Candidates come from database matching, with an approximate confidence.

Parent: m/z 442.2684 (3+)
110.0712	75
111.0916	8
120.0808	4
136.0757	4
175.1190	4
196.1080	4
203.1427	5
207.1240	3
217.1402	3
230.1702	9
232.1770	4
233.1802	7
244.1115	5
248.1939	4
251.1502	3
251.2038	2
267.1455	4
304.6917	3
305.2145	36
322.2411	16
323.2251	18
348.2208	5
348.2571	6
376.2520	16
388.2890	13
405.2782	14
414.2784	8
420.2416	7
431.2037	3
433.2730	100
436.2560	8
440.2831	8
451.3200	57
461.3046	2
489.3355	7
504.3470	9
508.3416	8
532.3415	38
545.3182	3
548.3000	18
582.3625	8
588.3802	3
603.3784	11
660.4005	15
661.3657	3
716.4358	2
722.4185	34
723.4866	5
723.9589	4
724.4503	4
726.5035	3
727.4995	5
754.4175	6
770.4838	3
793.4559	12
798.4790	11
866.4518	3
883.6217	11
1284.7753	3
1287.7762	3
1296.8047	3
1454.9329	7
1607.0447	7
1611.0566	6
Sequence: (+304.21)-QVAGT(-18.01)MK(+304.21)
Confidence in the match: high
Share of listed intensity explained: 46%
Observed mass: 1323.783 Da
Fragment assignments: 433.2730 -> b1; 451.3200 -> y1; 532.3415 -> b2; 305.2145 -> tag ion; 722.4185 -> y4; 660.4005 -> b4; 405.2782 -> a1; 793.4559 -> y5; 603.3784 -> b3; 504.3470 -> a2; 582.3625 -> y2

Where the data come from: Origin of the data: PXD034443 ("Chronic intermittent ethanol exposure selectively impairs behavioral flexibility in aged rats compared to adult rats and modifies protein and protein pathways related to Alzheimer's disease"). The sample was prepared from Rattus norvegicus. Conditions of this sample: material: hippocampus; time: aged (70 weeks old at start); tmt mix: ethanol gavage and water gavage rats; fraction: 9. Enzyme: trypsin. Instrument for these spectra: Q Exactive HF.